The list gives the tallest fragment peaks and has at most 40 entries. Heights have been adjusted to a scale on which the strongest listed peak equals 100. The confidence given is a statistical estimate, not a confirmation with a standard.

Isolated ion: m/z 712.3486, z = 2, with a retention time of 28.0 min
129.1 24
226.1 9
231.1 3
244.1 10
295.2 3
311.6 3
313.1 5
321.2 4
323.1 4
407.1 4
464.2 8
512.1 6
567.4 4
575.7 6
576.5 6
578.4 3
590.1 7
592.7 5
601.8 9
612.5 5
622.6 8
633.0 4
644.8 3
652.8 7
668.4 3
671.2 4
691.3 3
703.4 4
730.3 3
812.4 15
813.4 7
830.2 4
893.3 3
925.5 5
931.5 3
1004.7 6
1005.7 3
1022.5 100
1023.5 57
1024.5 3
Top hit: ASDKPLTSC(+57.02)GPYK 0.98
PTMs: carbamidomethylation on C9
Formula: C61H98N16O21S
Precursor error: +0.9 ppm
Explained intensity: 60%
Backbone bonds with an ion: 4 of 12
Explained peaks: y9 = 1022.5; y9 M+1 = 1023.5; y1-H2O = 129.1; y7 = 812.4; y4 = 464.2; y7 M+1 = 813.4; y8 = 925.5; b6 = 612.5; parent-H2O++ = 703.4

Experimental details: Sample organism: Arabidopsis thaliana. Recorded for this sample: treatment: CLE45 peptide; material: roots; dose: 20 nM; time: 3 h treatment; extract: anti-GFP immunoprecipitate, gel lane 15-250 kDa. enzyme=trypsin. The spectra were recorded on Orbitrap Fusion. Fragment tolerance: 0.5 m/z.